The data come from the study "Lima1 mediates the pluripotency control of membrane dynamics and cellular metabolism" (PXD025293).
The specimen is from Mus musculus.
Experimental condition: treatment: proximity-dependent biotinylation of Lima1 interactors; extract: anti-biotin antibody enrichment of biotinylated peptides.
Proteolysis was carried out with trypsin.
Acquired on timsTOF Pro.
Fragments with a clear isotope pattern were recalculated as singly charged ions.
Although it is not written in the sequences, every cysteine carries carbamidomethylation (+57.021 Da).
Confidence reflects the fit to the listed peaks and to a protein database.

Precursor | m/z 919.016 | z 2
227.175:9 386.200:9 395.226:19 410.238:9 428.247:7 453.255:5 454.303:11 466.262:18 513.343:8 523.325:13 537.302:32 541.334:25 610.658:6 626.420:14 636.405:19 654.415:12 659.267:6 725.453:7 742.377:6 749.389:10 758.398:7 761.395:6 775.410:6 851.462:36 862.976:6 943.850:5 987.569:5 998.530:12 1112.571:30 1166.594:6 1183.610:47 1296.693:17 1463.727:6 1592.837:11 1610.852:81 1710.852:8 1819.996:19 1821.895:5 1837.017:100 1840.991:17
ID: LIIGGSIANFTNVAATFK 0.99
Formula: C85H137N21O24
Theoretical neutral mass: 1836.0145 Da
Backbone bonds with an ion: 11 of 17
Protein: ATP-citrate synthase (Acly, Q91V92)
Neutral mass: 1836.017 Da
Cleavage: one end was not made by the enzyme
Explained peaks:
227.175 9 b2
386.200 9 int(SIAN)
395.226 19 y3
410.238 9 unassigned
428.247 7 unassigned
453.255 5 unassigned
454.303 11 b5
466.262 18 y4
513.343 8 a6
523.325 13 b6-H2O
537.302 32 y5
541.334 25 b6
610.658 6 unassigned
626.420 14 a7
636.405 19 b7-H2O
654.415 12 b7
659.267 6 unassigned
725.453 7 b8
742.377 6 unassigned
749.389 10 y15^2+
758.398 7 unassigned
761.395 6 unassigned
775.410 6 unassigned
851.462 36 y8
862.976 6 unassigned
943.850 5 unassigned
987.569 5 unassigned
998.530 12 y9
1112.571 30 y10
1166.594 6 unassigned
1183.610 47 y11
1296.693 17 y12
1463.727 6 unassigned
1592.837 11 y16-H2O
1610.852 81 y16
1710.852 8 unassigned
1819.996 19 unassigned
1821.895 5 unassigned
1837.017 100 precursor
1840.991 17 unassigned